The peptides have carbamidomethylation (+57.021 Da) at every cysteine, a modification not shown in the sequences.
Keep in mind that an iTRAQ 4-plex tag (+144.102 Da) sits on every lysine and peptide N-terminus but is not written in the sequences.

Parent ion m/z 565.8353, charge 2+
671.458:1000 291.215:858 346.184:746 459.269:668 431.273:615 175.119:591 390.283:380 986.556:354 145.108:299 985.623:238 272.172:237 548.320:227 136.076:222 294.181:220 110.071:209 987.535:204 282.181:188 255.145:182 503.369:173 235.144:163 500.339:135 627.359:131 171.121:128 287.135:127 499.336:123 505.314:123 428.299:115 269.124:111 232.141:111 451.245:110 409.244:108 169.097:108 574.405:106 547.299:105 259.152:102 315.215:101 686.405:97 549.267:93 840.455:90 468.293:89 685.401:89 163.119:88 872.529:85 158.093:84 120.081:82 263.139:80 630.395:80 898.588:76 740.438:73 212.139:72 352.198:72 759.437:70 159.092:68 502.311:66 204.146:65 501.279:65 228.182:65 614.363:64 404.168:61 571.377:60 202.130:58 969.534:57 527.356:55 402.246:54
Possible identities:
1. NLELIQTR (90%)
Mods: only the fixed ones
Chemical formula: C46[13C]3H87N14[15N]O15
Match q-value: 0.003
From protein: HECT-type E3 ubiquitin transferase (Herc1, E9PZP8)
Residues: 1312-1319
Organism: Mus musculus
Neutral mass: 1129.656 Da
Peak assignments:
145.108: intact tag
158.093: y1-NH3
175.119: y1
259.152: b1
501.279: b3
614.363: b4
630.395: y5
759.437: y6

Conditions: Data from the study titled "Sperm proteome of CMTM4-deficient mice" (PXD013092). Sample species: Mus musculus. Conditions of this sample: material: sperm; itraq mix: Cmtm4 knockout and wild type. The protease used was trypsin. Note that the instrument was Q Exactive.